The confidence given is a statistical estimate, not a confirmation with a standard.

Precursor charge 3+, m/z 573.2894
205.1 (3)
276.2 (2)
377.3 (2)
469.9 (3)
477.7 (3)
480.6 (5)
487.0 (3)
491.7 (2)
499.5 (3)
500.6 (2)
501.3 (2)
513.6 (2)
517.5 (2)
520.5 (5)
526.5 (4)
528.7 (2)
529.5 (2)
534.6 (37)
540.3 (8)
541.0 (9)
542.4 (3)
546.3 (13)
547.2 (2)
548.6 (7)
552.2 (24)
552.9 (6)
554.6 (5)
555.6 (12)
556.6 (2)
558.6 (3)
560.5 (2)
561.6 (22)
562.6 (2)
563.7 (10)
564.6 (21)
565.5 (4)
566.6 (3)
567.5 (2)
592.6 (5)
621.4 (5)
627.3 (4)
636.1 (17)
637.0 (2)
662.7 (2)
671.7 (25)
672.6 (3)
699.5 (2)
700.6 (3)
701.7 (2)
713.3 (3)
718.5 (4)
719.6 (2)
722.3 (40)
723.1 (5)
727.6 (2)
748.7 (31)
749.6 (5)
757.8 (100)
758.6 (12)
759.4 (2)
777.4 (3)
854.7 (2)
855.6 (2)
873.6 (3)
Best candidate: GM[Oxidation]ATASSAHGLGTAALSAK
Est. probability: 99%
Not ruled out: nothing close
Molecular formula: C70H120N22O26S; Calculated mass: 1716.8465 Da; Precursor error: -0.1 ppm; Backbone bonds with an ion: 5 of 18; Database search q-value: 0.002; From protein: Plastidal glycolate/glycerate translocator 1, chloroplastic (SELMODRAFT_116401, D8SG64); Protein positions: 362-380; Order not fixed by the main ion series: G1-M2, S6-L11, G12-K19
Peak annotations: 205.1 is b2, 276.2 is b3, 377.3 is b4, 636.1 is y14++, 671.7 is y15++, 718.5 is y8, 719.6 is y8 13C, 722.3 is y16++, 757.8 is y17++

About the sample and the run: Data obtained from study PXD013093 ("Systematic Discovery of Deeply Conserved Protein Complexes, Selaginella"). The biological source of the sample is Selaginella moellendorffii. Sample details: run type: fraction series; material: green tissue; extract: native protein extract, size exclusion chromatography; fraction: SEC fraction 06. The proteins had been digested by trypsin. Source instrument: Orbitrap Fusion Lumos. Low-resolution MS/MS; allow 0.5 m/z on fragment masses.